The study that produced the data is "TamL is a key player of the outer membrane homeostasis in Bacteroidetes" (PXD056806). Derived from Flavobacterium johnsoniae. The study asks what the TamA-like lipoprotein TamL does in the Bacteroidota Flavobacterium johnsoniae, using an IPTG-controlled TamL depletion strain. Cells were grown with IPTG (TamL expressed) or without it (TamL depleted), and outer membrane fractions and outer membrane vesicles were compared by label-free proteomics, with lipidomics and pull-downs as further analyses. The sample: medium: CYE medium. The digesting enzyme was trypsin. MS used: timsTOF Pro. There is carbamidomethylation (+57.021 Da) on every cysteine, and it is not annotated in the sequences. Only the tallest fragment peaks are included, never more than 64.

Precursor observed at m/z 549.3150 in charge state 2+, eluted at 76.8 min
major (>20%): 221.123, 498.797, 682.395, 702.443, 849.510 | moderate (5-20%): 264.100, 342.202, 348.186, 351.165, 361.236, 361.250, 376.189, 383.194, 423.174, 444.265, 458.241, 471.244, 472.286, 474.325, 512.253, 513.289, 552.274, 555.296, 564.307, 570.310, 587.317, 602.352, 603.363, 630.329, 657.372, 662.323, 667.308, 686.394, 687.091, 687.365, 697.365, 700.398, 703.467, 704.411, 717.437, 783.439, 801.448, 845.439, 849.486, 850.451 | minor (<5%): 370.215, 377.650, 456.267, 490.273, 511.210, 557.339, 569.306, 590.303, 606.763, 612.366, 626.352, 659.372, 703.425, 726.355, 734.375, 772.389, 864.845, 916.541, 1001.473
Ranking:
1. TFFDIIITK - 98%
Molecular formula: C54H84N10O14
Precursor mass error: -1.3 ppm
Intensity explained: 34%
Bonds covered: 6 of 8
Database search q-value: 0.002
Source protein: N-acetyltransferase domain-containing protein (SAMN05444388_102231, A0A1M5IS89)
Protein positions: 56-64
Protein's organism: Flavobacterium johnsoniae
Observed mass: 1096.615 Da
Ions assigned: 361.250: y3, 474.325: y4, 702.443: y6, 849.510: y7, 498.797: y8++, 511.210: b4, 490.273: y8-NH3++, 342.202: internal DII, 376.189: internal FDI